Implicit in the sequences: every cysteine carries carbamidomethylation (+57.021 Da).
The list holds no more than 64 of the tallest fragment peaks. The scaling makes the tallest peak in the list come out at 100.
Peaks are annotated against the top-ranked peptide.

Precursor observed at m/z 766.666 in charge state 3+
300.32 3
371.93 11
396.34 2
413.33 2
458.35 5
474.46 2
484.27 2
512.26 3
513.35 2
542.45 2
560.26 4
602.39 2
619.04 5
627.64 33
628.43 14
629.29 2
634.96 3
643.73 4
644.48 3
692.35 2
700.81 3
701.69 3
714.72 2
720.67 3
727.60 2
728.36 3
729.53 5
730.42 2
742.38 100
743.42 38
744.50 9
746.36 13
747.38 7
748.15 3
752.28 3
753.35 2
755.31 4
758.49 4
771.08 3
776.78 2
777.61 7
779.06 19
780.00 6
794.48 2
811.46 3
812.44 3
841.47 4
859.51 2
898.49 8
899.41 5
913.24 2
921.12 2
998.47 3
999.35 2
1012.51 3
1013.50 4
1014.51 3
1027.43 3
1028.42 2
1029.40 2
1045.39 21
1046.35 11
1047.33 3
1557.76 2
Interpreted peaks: 458.35 y4, 742.38 y7 +P[Oxidation]GN, 371.93 y7^2, 841.47 y8 +V, 898.49 y9 +G, 1012.51 y10 +N, 542.45 y11^2 +A, 627.64 y13^2 +P[Oxidation]G, 746.36 b8, 1045.39 b11 +P[Oxidation]GE, 643.73 b14^2 +P[Oxidation]GA, 700.81 b15^2 +N, 729.53 b16^2 +G, 779.06 b17^2 +V, 811.46 y17-H2O^2, 728.36 b8-H2O, 1027.43 b11-H2O, 743.42 y7 13C, 747.38 b8 13C, 1046.35 b11 13C
First choice: GEDGKDGSP[Oxidation]GEP[Oxidation]GANGVP[Oxidation]GNPGER, 0.70

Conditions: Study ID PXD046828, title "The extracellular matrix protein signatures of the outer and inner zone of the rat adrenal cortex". Taxonomy: Rattus norvegicus. Decellularized ECM pellets solubilized in sodium deoxycholate, reduced, alkylated, trypsin digested, C18 desalted; EASY-nLC Reprosil C18-AQ 80 min gradient, LTQ-Orbitrap Velos positive DDA, CID top 21, label-free LFQ. Sample conditions: strain: Sprague-Dawley; extract: decellularized extracellular matrix; sex: female. Digestion was done with trypsin. Run on LTQ Orbitrap Velos, fragmented with CID. Fragment tolerance: 0.5 m/z.